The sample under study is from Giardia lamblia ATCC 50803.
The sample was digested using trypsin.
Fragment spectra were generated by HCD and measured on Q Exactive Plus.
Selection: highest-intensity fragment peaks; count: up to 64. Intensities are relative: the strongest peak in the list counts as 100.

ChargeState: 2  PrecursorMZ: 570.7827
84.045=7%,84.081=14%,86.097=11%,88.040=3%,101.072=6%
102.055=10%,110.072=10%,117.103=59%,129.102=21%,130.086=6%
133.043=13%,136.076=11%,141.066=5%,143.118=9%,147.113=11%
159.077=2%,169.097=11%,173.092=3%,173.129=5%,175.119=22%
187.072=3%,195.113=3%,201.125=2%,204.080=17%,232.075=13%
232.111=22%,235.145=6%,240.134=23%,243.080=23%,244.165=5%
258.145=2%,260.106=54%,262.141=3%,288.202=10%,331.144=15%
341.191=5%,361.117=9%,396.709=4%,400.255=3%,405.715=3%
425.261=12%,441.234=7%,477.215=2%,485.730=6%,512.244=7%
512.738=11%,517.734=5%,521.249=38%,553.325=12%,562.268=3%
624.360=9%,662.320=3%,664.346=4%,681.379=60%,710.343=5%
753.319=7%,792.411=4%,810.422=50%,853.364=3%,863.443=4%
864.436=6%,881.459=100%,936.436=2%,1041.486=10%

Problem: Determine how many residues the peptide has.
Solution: Its length is 10 residues.

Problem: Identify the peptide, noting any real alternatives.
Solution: VC[Carbamidomethyl]AEGAQHIR
Match confidence: 99%

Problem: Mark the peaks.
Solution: E-H2O immonium = 84.045 | L/I immonium = 86.097 | Q immonium = 101.072 | E immonium = 102.055 | H immonium = 110.072 | C(cam) immonium = 133.043 | int(EG-CO) = 159.077 | y1 = 175.119 | int(EG) = 187.072 | int(C[Carbamidomethyl]A-CO) = 204.080 | int(C[Carbamidomethyl]A) = 232.075 | a2 = 232.111 | b2 = 260.106 | y2 = 288.202 | b3 = 331.144 | y6²⁺ = 341.191 | int(C[Carbamidomethyl]AE) = 361.117 | y7-H2O²⁺ = 396.709 | y7²⁺ = 405.715 | y3 = 425.261 | y8²⁺ = 441.234 | y9-H2O²⁺ = 512.244 | y9-NH3²⁺ = 512.738 | y9²⁺ = 521.249 | y4 = 553.325 | parent-NH3²⁺ = 562.268 | y5 = 624.360 | y6 = 681.379 | y7-H2O = 792.411 | y7 = 810.422 | b8 = 853.364 | y8-H2O = 863.443 | y8-NH3 = 864.436 | y8 = 881.459 | y9 = 1041.486

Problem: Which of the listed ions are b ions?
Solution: b2, b3 and b8.

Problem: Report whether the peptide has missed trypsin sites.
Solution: None were missed.

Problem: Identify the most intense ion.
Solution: m/z 881.459 is labelled y8, which refers to the last 8 residues (AEGAQHIR), charge 1+.